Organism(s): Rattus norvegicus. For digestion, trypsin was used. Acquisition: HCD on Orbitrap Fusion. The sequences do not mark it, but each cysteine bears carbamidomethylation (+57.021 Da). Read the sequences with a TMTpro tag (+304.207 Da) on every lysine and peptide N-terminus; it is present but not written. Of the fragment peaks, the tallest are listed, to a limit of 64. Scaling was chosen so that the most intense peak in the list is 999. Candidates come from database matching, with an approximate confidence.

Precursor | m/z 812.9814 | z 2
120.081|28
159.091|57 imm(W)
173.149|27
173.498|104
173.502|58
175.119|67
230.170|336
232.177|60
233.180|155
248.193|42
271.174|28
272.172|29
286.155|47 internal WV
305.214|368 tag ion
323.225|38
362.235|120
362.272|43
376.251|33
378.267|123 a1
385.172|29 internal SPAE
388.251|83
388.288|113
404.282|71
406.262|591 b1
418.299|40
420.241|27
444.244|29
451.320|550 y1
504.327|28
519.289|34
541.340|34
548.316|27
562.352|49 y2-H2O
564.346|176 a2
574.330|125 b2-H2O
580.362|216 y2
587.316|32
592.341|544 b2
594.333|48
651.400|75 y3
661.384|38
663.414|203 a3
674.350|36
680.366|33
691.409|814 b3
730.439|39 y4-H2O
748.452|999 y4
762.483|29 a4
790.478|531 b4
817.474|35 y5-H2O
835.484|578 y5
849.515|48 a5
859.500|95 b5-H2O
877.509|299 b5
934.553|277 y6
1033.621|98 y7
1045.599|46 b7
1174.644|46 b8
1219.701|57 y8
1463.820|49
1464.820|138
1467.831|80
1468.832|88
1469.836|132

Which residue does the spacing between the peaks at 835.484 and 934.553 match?
The residue mass of valine (V) is 99.068, which matches the gap of 99.069.

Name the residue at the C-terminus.
The residue is lysine (K).

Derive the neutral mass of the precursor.
The m/z less the proton mass (1.00728), all multiplied by 2, is 1623.948 Da.

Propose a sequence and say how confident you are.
{"TWVVSPAEK": "99%"}

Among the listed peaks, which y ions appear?
y1, y2, y3, y4, y5, y6, y7 and y8.

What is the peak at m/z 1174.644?
m/z 1174.644 represents b8, namely the first 8 residues (TWVVSPAE), charge 1+.

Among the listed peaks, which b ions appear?
b1, b2, b3, b4, b5, b7 and b8.